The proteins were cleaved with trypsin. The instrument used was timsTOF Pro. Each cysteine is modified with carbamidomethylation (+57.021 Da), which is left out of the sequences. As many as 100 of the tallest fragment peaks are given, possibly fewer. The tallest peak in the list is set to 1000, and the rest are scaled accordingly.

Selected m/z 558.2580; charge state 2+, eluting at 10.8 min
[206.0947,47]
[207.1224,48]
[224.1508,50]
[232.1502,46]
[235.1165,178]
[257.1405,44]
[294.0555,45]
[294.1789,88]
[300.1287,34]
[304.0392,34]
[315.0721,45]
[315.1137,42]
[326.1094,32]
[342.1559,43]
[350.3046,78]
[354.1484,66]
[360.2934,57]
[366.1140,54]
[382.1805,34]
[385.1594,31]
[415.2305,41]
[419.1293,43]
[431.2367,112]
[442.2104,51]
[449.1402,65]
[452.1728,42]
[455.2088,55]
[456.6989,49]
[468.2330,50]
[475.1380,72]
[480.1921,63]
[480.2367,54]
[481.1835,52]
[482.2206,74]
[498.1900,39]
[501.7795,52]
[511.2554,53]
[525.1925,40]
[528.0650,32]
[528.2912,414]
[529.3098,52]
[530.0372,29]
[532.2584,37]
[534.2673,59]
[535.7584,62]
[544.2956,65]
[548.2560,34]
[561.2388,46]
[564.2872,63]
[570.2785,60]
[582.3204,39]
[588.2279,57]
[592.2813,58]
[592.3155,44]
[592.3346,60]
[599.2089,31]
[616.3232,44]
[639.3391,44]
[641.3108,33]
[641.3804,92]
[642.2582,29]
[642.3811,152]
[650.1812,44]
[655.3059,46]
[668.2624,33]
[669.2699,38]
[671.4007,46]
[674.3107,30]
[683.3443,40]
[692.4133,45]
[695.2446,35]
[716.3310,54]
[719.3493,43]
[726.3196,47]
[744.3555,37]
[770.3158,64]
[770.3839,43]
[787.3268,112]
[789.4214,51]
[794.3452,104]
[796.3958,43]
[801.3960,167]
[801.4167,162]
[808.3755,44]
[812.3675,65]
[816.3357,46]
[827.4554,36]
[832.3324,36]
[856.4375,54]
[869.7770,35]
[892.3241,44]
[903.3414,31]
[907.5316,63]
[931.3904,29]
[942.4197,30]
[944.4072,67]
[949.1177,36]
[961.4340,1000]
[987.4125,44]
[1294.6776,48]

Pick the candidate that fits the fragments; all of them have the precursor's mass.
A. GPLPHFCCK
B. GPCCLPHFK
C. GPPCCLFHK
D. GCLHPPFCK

The answer is B, GPCCLPHFK.

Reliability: 99%
Annotation: [(294.1789, "y2"), (315.1137, "b3"), (431.2367, "y3"), (475.1380, "b4"), (528.2912, "y4"), (588.2279, "b5"), (641.3804, "y5"), (801.4167, "y6"), (944.4072, "y7-NH3"), (961.4340, "y7")]